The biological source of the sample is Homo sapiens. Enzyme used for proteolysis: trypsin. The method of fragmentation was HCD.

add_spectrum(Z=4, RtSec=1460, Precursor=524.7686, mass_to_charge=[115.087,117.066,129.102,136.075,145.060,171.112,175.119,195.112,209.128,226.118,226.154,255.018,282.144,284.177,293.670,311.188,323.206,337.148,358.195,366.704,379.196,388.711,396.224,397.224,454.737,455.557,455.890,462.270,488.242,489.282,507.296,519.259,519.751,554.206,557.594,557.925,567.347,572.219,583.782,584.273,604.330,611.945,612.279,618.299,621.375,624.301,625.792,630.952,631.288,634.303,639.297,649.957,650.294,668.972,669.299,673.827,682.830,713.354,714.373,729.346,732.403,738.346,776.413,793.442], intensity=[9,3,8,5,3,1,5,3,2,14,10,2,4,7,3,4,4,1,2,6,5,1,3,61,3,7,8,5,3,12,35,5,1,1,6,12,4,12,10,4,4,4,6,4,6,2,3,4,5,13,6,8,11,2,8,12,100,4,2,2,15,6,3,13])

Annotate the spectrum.
y11^2+ 682.83, y6^2+ 397.22, b5 507.30, b7 732.40, internal PQ 226.12, y10^2+ 634.30, y6 793.44, internal PTEED 572.22, y11-H2O^2+ 673.83, b5-H2O 489.28, y9^2+ 583.78, b2 226.15, y11^3+ iso1 455.89, y4^2+ 284.18, y11^3+ 455.56, y12-NH3^2+ 738.35, b7^2+ 366.70, y1 175.12, y8^2+ 519.26, internal PPPS 379.20, y4 567.35, internal PPS 282.14, b3 323.21, b6-H2O^2+ 293.67, y10-NH3^2+ 625.79, internal PP 195.11, y7^2+ 454.74, y6-NH3 776.41, b7-NH3^2+ 358.20, y16^3+ 624.30, b2-NH3 209.13, y6-NH3^2+ 388.71

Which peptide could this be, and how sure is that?
KPPPSPQPTEEDPEHRVR (confidence 0.99)

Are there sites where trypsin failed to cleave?
The peptide has 1, after R16.

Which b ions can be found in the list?
b2, b3, b5 and b7.

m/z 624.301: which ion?
The m/z 624.301 peak is y16^3+, meaning the last 16 residues (PPSPQPTEEDPEHRVR), charge 3+.

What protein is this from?
Protein OS-9 (OS9, Q13438), residues 525 to 542.